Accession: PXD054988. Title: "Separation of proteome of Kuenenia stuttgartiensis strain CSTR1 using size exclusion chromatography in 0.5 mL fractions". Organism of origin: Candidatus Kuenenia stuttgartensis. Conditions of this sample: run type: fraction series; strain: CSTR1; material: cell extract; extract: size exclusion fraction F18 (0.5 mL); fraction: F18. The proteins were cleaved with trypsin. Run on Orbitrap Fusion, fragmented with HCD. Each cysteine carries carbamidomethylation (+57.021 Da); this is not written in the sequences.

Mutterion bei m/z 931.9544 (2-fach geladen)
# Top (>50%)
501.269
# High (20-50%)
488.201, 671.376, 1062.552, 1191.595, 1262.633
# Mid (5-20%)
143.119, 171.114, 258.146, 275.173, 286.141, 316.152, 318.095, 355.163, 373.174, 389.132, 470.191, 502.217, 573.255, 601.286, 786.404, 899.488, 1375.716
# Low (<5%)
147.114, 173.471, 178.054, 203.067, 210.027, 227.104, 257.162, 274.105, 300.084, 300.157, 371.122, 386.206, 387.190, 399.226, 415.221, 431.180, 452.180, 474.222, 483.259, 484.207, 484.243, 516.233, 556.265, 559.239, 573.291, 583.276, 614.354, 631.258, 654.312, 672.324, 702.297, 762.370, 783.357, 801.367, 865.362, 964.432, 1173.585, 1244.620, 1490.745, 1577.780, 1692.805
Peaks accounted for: 147.11 y1 +K, 275.17 y2 +Q, 501.27 y4 +PE, 614.35 y5 +L, 671.38 y6 +G, 786.40 y7 +D, 899.49 y8 +L, 1062.55 y9 +Y, 1191.60 y10 +E, 1262.63 y11 +A, 1375.72 y12 +I, 1490.75 y13 +D, 1577.78 y14 +S, 1692.81 y15 +D, 171.11 b2 +VA, 286.14 b3 +D, 373.17 b4 +S, 488.20 b5 +D, 601.29 b6 +I, 672.32 b7 +A, 801.37 b8 +E, 964.43 b9 +Y, 257.16 y2-H2O, 386.21 y3-H2O, 387.19 y3-NH3, 483.26 y4-H2O, 484.24 y4-NH3, 1173.59 y10-H2O, 1244.62 y11-H2O, 355.16 b4-H2O, 470.19 b5-H2O, 583.28 b6-H2O, 654.31 b7-H2O, 783.36 b8-H2O, 143.12 a2, 258.15 a3, 573.29 a6, 203.07 int(DS), 227.10 int(PE), 274.11 int(ADS), 300.08 int(DSD-H2O), 300.16 int(DIA), 316.15 int(SDI), 318.10 int(DSD), 389.13 int(ADSD), 399.23 int(LDGL), 431.18 int(DSDI)
Rank 1: VADSDIAEYLDGLPEQK - 99%
Theoretical neutral mass: 1861.8945 Da
Precursor mass error: -0.2 ppm
Matched intensity: 88%
Cleavages seen: 14 of 16
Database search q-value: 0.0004
Protein match: Nitrogen fixation protein NifU (nifU, Q1Q2D7)
Protein's organism: Kuenenia stuttgartiensis
Precursor neutral mass: 1861.894 Da